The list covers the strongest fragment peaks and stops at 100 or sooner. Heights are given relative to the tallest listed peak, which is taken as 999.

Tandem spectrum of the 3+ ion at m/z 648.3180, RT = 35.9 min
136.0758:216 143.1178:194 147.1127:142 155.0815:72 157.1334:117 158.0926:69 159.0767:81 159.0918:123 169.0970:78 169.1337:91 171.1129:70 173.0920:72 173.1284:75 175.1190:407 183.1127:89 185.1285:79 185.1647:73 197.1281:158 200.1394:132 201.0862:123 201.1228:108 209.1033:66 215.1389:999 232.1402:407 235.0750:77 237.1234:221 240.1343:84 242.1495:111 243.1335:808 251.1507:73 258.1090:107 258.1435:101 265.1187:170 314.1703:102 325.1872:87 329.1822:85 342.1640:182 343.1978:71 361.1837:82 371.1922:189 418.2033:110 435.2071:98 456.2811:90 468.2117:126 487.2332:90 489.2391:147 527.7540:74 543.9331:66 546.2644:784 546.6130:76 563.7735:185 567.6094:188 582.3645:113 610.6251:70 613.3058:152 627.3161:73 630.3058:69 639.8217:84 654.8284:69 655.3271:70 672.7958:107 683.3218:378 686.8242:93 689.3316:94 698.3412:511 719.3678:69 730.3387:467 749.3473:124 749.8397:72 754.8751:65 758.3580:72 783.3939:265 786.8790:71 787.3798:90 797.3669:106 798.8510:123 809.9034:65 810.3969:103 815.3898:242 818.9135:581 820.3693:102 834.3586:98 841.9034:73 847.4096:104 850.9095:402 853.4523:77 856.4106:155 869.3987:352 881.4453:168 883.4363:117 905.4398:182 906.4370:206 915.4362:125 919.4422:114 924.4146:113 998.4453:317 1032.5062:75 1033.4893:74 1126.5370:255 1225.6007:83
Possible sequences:
1. LEAGISM[+15.9949]VKEWHGAGEGR - 99%
Modifications: oxidation on M7 | Chemical formula: C83H131N25O27S | Calculated mass: 1941.9367 Da | Backbone bonds with an ion: 17 of 17 | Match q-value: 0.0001 | Source protein: 5-methylthioadenosine/S-adenosylhomocysteine deaminase (mtaD, Q2RJW1) | Protein's organism: Moorella thermoacetica | Order not fixed by the main ion series: none
Interpreted peaks: 215.1389: a2; 243.1335: b2; 546.2644: y6; 818.9135: y16-64^2+; 698.3412: y13-64^2+; 730.3387: y13^2+; 232.1402: y2; 175.1190: y1; 850.9095: y16^2+; 683.3218: y7; 869.3987: y8; 998.4453: y9; 783.3939: y15-64^2+; 1126.5370: y10; 815.3898: y15^2+; 906.4370: y17-18^2+; 143.1178: int(GI-28); 371.1922: b4; 567.6094: y16^3+; 563.7735: y10^2+; 342.1640: y7^2+; 265.1187: y6-17^2+; 856.4106: b16^2+; 613.3058: y11^2+; 489.2391: y5; 915.4362: y17^2+; 201.0862: int(EA); 159.0918: immonium W; 883.4363: y17-64^2+; 242.1495: int(AGI); 418.2033: y4; 201.1228: int(IS); 258.1090: int(EAG); 847.4096: b16-18^2+; 314.1703: b3; 258.1435: int(KE); 435.2071: y8^2+; 686.8242: y12^2+; 787.3798: y14^2+ isotope; 183.1127: int(IS-18); 329.1822: int(AGIS); 240.1343: int(KE-18); 1225.6007: y11; 361.1837: y3; 235.0750: int(SM[+15.9949]); 173.1284: int(IS-28); 841.9034: y16-18^2+; 173.0920: int(EA-28); 786.8790: y14^2+; 343.1978: a4; 171.1129: int(GI); 655.3271: y12-64^2+ isotope; 610.6251: y17^3+; 158.0926: y1-17; 654.8284: y12-64^2+; 543.9331: y15^3+

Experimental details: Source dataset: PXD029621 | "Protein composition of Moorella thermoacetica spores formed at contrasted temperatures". The sample was prepared from Moorella thermoacetica ATCC 39073. Recorded for this sample: strain: ATCC 39073; material: spores; treatment: sporulation at 55 °C; medium: meat liver agar; extract: total spore protein extract. Protease: trypsin. Mass spectrometer: Exactive Plus. Fragmentation method: HCD.